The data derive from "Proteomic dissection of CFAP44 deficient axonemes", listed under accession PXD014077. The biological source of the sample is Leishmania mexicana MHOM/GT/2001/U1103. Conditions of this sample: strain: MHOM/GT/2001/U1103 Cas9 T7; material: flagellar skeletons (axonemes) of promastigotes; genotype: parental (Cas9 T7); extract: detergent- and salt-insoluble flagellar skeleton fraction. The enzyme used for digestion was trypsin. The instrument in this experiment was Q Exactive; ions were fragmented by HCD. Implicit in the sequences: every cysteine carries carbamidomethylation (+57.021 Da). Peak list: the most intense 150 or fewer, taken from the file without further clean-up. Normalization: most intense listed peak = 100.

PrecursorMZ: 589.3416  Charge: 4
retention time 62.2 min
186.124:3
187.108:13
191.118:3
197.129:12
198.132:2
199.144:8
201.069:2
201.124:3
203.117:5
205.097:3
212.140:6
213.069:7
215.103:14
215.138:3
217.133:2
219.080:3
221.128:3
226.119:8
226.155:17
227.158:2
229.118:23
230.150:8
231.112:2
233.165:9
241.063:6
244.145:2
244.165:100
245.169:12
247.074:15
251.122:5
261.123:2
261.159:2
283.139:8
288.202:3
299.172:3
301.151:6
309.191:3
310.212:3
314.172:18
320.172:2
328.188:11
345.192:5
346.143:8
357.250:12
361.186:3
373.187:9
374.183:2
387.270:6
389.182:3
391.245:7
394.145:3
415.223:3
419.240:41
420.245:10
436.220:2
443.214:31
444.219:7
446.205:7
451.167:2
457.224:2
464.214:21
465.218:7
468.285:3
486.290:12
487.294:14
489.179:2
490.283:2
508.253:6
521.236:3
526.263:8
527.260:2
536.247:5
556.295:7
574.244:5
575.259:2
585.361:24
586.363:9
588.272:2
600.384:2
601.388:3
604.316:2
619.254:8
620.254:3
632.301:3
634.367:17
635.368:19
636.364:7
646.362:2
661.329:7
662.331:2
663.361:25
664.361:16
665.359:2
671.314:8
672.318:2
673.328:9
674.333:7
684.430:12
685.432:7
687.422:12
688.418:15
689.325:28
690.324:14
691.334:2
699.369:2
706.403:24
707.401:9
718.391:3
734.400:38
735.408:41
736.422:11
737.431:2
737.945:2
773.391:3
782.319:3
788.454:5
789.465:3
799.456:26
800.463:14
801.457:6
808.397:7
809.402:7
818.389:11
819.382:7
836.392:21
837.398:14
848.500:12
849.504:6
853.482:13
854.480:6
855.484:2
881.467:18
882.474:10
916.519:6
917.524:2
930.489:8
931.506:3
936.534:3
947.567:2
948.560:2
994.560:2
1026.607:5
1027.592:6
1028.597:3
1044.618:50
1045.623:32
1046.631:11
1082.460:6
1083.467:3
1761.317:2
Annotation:
m/z 244.165: y2 +PK
m/z 487.294: y4 +SR
m/z 634.367: y5 +F
m/z 735.408: y6 +T
m/z 848.500: y7 +L
m/z 947.567: y8 +V
m/z 1044.618: y9 +P
m/z 320.172: b2 +RY
m/z 419.240: b3 +V
m/z 663.361: b5 +PF
m/z 734.400: b6 +A
m/z 881.467: b7 +F
m/z 226.155: y2-H2O
m/z 718.391: y6-NH3
m/z 1026.607: y9-H2O
m/z 1027.592: y9-NH3
m/z 391.245: a3
m/z 635.368: a5
m/z 706.403: a6
m/z 310.212: int(PVL)
m/z 227.158: y2-H2O+i
m/z 245.169: y2+i
m/z 420.245: b3+i
m/z 664.361: b5+i
m/z 665.359: b5+2i
m/z 707.401: a6+i
m/z 849.504: y7+i
m/z 882.474: b7+i
m/z 1028.597: y9-NH3+i
m/z 1045.623: y9+i
m/z 1046.631: y9+2i
Sequence: RYVPFAFLSTKPVLTFSRPK
Match confidence: near certain, 99%
Runners-up: nothing close
Mods: none; Molecular formula: C114H176N28O26; Monoisotopic mass: 2353.3311 Da; Explained intensity: 41%; Cleavages seen: 12 of 19; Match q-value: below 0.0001; From protein: Putative ribosomal protein L24 (LMXM_36_1070, E9ASM7); Protein positions: 20-39; Organism: Leishmania mexicana; Observed mass: 2353.337 Da; Stretches of unproven order: R1-Y2, P4-F5, L8-K11, S17-R18, P19-K20